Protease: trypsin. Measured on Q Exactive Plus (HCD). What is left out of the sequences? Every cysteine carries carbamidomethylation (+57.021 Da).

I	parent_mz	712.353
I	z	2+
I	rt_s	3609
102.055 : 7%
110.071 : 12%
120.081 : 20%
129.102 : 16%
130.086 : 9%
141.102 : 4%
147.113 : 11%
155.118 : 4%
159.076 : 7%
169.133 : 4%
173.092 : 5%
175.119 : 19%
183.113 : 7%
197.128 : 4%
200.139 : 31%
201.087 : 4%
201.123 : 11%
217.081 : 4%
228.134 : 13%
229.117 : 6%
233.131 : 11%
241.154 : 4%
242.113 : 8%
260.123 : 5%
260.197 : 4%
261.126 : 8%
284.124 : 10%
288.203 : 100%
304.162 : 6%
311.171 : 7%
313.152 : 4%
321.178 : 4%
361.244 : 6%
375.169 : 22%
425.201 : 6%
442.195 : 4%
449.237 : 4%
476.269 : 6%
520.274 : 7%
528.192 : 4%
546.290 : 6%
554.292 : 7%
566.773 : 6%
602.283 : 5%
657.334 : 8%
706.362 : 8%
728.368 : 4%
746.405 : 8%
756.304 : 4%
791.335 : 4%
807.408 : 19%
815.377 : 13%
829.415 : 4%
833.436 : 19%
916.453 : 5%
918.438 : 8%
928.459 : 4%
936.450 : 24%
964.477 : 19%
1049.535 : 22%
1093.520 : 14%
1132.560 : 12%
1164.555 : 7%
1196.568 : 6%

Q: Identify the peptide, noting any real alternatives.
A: NLM(ox)IETTEDTIK (0.99)

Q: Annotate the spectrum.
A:
200.14	a2
936.45	y8
375.17	b3
1049.54	y9
807.41	y7
129.10	y1-H2O
228.13	b2
147.11	y1
130.09	y1-NH3
918.44	y8-H2O
706.36	y6
102.06	E immonium
311.17	b3-CH4SO
1196.57	y10
361.24	y3
476.27	y4
260.20	y2
Probable second peptide in the scan: KLAEEEDLFDSAHPEEGDLDLASESTAHAQSSK/5 at m/z 712.13, with y3 321.18, y4 449.24, y5 520.27, y6 657.33, y7 728.37, b7 815.38, y8 829.42, y9 916.45, b8 928.46